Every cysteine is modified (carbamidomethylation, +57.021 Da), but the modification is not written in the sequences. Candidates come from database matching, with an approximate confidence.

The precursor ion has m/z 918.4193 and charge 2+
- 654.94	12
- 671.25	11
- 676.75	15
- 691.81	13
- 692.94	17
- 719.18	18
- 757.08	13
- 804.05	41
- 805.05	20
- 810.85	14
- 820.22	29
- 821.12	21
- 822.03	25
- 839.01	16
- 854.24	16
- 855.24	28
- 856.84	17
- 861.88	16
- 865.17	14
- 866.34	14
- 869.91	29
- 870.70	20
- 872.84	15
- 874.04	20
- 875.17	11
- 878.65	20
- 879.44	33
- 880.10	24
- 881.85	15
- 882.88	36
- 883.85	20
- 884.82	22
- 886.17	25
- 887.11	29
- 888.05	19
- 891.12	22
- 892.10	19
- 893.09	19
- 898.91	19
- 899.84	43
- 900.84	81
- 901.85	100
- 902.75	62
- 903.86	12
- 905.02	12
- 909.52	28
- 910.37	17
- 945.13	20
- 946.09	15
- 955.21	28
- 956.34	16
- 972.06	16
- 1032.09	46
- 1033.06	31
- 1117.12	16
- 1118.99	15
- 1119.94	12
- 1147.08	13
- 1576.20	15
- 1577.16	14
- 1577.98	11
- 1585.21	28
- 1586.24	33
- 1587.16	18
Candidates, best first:
  HLSSTYDSPETQDDIK | probable
Chemical formula: C77H118N20O32
Matched intensity: 18%
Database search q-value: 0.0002
Neutral mass: 1834.824 Da
Ions assigned:
719.18,y6
804.05,b7
805.05,b7 M+1
891.12,b8
945.13,y8
946.09,y8 M+1
1032.09,y9
1033.06,y9 M+1
1117.12,b10
1147.08,y10
1576.20,b14
1577.16,b14 M+1

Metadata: The sample was digested using trypsin. Fragmentation used: CID. Expect fragment mass errors of up to 0.5 m/z.